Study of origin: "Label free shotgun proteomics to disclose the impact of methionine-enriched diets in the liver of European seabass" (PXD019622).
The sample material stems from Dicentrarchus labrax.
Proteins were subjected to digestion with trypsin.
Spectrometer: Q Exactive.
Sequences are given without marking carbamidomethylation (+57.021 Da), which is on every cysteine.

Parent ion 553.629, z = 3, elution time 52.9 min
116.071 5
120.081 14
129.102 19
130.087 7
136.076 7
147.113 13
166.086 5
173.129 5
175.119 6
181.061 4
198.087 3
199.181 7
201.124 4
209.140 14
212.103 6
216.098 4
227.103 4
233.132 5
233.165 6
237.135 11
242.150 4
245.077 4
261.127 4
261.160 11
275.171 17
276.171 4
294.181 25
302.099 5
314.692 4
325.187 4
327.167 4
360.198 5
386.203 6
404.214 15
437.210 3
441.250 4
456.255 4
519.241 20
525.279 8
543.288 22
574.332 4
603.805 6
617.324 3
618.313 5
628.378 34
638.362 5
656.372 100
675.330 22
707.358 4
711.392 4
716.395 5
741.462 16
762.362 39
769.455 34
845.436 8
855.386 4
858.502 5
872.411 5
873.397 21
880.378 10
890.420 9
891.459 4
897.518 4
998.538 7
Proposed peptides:
#1 ARVESLIQSGVDEGAK [0.99]
Modified residues: none; Theoretical neutral mass: 1657.8635 Da; Cleavages seen: 11 of 15; Order not fixed by the main ion series: A1-E4, G14-A15
Annotation: y1-H2O at 129.102; y1-NH3 at 130.087; y1 at 147.113; int QS-H2O at 198.087; y2-NH3 at 201.124; int QS at 216.098; int IQ at 242.150; int DE at 245.077; y3 at 275.171; int DEG at 302.099; y4-H2O at 386.203; y4 at 404.214; b4 at 456.255; y5 at 519.241; b5-H2O at 525.279; b5 at 543.288; y6 at 618.313; a6 at 628.378; b6-H2O at 638.362; b6 at 656.372; y7 at 675.330; y14-H2O++ at 707.358; a7 at 741.462; y8 at 762.362; b7 at 769.455; y9-H2O at 872.411; y9-NH3 at 873.397; y9 at 890.420; b8 at 897.518